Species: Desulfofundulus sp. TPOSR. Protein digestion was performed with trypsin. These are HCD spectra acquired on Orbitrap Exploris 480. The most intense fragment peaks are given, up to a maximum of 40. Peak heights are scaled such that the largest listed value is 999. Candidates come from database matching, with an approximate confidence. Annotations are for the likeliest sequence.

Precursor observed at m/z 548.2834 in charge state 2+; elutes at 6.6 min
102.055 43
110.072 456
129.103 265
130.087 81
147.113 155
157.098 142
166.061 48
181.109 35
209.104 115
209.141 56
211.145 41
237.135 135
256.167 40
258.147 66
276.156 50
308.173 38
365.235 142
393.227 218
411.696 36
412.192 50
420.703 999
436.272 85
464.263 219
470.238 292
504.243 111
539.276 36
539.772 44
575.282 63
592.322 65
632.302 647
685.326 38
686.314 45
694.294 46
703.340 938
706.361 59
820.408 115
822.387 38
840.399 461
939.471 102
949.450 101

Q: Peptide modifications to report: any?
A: No, none to report.

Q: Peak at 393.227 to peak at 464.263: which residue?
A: The two peaks differ by 71.036; this matches alanine (A), residue mass 71.037.

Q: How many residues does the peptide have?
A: Residue count: 12.

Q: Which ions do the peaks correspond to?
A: y1 +K at 147.113, y2 +E at 276.156, y5 +GGN at 504.243, y6 +A at 575.282, y7 +G at 632.302, y8 +A at 703.340, y9 +H at 840.399, y9++ at 420.703, y10 +V at 939.471, y10++ at 470.238, b2 +GV at 157.098, b3 +V at 256.167, b4 +H at 393.227, b5 +A at 464.263, b7 +GA at 592.322, b9 +GG at 706.361, b10 +N at 820.408, b11 +E at 949.450, y1-NH3 at 130.087, y2-H2O at 258.147, y8-H2O at 685.326, y8-NH3 at 686.314, y9-H2O at 822.387, y9-H2O++ at 411.696, y9-NH3++ at 412.192, a2 at 129.103, a5 at 436.272, precursor-H2O++ at 539.276, precursor-NH3++ at 539.772, internal HA-CO at 181.109, internal HA at 209.104, internal VH-CO at 209.141, internal VH at 237.135, internal VHA at 308.173, imm E at 102.055, imm H at 110.072

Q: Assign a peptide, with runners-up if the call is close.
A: GVVHAGAGGNEK
Certainty: almost certain
Competing matches: nothing close

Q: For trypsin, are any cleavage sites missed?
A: Missed sites: 0.

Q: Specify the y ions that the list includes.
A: y1, y2, y5, y6, y7, y8, y9 and y10.

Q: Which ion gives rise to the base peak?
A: The ion at m/z 420.703 is y9++, corresponding to the last 9 residues (HAGAGGNEK), charge 2+.